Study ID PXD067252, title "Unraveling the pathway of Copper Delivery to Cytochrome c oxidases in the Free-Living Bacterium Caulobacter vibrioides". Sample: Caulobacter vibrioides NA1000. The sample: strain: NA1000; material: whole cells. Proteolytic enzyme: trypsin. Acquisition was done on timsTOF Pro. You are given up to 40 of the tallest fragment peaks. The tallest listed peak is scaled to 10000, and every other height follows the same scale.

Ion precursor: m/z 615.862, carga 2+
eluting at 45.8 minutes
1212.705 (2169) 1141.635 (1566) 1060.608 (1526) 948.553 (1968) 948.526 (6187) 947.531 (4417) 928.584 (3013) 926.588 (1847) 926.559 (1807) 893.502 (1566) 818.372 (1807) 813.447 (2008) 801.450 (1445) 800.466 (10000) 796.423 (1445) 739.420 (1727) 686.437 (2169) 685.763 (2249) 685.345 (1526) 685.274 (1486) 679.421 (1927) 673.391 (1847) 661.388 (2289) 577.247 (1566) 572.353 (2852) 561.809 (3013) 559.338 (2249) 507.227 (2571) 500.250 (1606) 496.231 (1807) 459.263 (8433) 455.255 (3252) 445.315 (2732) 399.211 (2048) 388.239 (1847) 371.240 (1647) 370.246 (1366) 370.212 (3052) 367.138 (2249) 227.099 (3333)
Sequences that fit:
1) AVLFDLLANVR, 99%
Molecular formula: C57H95N15O15
Calculated mass: 1229.7132 Da
Share of listed intensity explained: 26%
Bond coverage: 5 of 10
Protein: Bifunctional protein GlmU (glmU, B8GYT1)
Protein positions: 189-199
Organism: Caulobacter vibrioides
Observed mass: 1229.709 Da
Matched peaks: 459.263 y4, 572.353 y5, 800.466 y7, 947.531 y8, 1060.608 y9